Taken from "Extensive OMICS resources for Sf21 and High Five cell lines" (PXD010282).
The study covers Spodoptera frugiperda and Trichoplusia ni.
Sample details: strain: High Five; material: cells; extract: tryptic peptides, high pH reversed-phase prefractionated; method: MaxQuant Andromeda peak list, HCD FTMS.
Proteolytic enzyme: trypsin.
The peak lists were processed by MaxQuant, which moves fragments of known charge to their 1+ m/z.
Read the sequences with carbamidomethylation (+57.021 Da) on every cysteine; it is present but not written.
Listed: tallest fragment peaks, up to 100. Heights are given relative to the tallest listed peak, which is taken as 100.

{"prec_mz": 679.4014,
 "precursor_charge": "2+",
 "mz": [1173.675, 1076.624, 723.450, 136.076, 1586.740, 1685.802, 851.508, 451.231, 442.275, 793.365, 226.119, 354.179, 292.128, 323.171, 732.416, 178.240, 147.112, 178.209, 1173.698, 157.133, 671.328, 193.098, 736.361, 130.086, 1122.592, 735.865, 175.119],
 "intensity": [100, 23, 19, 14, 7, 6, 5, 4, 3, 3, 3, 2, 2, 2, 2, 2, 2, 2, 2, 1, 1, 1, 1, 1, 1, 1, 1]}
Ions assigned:
| m/z | ion |
|---|---|
| 175.119 | y1 |
| 442.275 | y4 |
| 723.450 | y7 |
| 851.508 | y8 |
| 1076.624 | y10 |
| 1173.675 | y11 |
| 157.133 | a2 |
| 226.119 | internal PQ |
| 323.171 | internal PPQ |
| 354.179 | internal PQQ |
| 451.231 | internal PPQQ |
Candidates:
  ALPPQQPALPLGR	0.99
Modified residues: none; Error: +0.4 ppm; Explained intensity: 77%; Backbone bonds with an ion: 6 of 12; From protein: Paired amphipathic helix protein Sin3b (LOC113504319, A0A7E5WQC9); Organism: Trichoplusia ni; Precursor neutral mass: 1356.788 Da; Order not fixed by the main ion series: A1-L2, P4-Q5, P7-L9, P10-G12